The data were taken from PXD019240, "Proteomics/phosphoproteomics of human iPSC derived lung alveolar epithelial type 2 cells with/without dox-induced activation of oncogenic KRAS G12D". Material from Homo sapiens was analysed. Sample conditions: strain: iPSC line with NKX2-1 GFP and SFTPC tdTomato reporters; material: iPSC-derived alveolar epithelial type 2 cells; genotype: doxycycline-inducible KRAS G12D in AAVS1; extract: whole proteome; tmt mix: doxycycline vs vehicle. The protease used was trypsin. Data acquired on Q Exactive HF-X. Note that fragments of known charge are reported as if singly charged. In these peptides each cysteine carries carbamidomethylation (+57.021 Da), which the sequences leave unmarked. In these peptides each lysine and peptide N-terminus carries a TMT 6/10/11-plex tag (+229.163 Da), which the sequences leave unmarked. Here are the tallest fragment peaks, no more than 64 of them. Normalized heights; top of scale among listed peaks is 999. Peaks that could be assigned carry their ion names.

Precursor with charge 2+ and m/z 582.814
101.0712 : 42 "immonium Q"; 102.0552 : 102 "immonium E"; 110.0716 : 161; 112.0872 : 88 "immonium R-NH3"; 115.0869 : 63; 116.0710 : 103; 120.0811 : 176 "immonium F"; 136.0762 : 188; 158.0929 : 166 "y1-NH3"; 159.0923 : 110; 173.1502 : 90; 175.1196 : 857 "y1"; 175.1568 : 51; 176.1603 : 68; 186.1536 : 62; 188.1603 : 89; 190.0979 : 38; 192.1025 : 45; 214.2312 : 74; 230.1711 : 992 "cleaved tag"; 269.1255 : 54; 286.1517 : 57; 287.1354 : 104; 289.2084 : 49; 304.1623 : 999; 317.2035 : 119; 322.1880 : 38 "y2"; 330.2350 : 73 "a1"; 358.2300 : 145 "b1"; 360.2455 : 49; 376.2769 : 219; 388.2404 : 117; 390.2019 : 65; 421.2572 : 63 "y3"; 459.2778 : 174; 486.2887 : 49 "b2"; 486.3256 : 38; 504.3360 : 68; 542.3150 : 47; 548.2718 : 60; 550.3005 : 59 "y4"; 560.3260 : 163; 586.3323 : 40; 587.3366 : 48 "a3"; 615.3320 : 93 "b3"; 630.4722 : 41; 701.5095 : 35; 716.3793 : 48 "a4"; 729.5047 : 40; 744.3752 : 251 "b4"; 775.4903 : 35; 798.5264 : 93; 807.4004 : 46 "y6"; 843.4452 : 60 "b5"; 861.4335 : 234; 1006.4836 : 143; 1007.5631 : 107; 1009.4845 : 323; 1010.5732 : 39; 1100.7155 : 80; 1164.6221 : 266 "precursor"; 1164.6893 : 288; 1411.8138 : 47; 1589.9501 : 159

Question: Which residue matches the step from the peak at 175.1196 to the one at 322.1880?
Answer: They sit 147.0684 apart, and that matches phenylalanine (F) (residue mass 147.0684).

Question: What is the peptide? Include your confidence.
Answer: QQEEVFR
Confidence: 99%